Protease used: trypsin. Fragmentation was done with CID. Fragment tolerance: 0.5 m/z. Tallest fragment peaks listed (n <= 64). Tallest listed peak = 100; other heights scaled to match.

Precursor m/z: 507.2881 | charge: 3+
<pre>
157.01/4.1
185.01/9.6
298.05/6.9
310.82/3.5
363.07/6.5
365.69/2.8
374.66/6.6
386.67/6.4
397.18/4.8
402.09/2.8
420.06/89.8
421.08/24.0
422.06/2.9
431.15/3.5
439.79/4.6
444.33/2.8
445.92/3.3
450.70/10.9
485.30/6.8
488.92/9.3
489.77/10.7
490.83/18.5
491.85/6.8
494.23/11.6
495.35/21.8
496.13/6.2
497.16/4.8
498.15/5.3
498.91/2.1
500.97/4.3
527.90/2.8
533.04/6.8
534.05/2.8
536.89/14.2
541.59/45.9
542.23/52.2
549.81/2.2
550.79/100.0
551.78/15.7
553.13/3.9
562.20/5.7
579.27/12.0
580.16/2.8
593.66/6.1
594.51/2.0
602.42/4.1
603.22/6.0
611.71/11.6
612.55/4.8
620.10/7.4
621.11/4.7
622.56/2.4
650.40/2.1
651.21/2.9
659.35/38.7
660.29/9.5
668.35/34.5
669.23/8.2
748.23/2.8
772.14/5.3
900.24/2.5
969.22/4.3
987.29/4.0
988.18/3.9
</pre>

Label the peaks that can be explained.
{"363.07": "y3", "420.06": "y4", "533.04": "y5", "620.10": "y6", "748.23": "y7", "374.66": "y7^2+", "431.15": "y8^2+", "562.20": "y10^2+", "611.71": "y11^2+", "668.35": "y12^2+", "185.01": "b2", "298.05": "b3", "397.18": "b4", "659.35": "b6", "900.24": "b8", "450.70": "b8^2+", "987.29": "b9", "550.79": "b10^2+", "579.27": "b11^2+", "402.09": "y4-18", "541.59": "b10-18^2+", "494.23": "b9^2+ or b5-18", "421.08": "y4 13C", "534.05": "y5 13C", "660.29": "b6 13C"}

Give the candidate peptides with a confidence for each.
AIIVDFIQSLGSTR (prob. 0.99)